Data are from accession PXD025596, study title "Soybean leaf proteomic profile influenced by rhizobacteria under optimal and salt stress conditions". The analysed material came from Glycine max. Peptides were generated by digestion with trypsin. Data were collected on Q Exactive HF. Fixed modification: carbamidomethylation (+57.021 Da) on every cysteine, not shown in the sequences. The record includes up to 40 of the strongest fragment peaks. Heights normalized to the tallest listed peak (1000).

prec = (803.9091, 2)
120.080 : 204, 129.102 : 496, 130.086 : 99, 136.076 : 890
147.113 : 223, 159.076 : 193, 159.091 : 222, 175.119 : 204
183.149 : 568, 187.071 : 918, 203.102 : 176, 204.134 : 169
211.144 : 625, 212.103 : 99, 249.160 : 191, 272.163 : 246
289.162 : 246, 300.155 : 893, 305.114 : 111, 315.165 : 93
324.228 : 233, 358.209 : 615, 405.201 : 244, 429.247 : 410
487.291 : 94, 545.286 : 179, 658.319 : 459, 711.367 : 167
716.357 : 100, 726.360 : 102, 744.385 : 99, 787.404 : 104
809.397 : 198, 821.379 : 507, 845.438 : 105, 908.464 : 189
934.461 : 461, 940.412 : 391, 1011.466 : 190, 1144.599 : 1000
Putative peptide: GELYPIIYGGDAPNK (0.99)
Modifications: none | Precursor error: -0.1 ppm | Order not shown by the fragments: G1-E2, P5-I6, G9-D11, P13-N14
Fragment ions:
120.080 : 204 ?, 129.102 : 496 y1-H2O, 130.086 : 99 y1-NH3, 136.076 : 890 immonium Y
147.113 : 223 y1, 159.076 : 193 a2, 159.091 : 222 ?, 175.119 : 204 ?
183.149 : 568 internal-PI-CO, 187.071 : 918 b2, 203.102 : 176 ?, 204.134 : 169 ?
211.144 : 625 internal-PI, 212.103 : 99 internal-PN, 249.160 : 191 ?, 272.163 : 246 a3
289.162 : 246 ?, 300.155 : 893 b3, 305.114 : 111 ?, 315.165 : 93 ?
324.228 : 233 internal-PII, 358.209 : 615 y3, 405.201 : 244 ?, 429.247 : 410 y4
487.291 : 94 internal-LYPI, 545.286 : 179 ?, 658.319 : 459 y7, 711.367 : 167 ?
716.357 : 100 ?, 726.360 : 102 ?, 744.385 : 99 ?, 787.404 : 104 ?
809.397 : 198 ?, 821.379 : 507 y8, 845.438 : 105 ?, 908.464 : 189 ?
934.461 : 461 y9, 940.412 : 391 ?, 1011.466 : 190 ?, 1144.599 : 1000 y11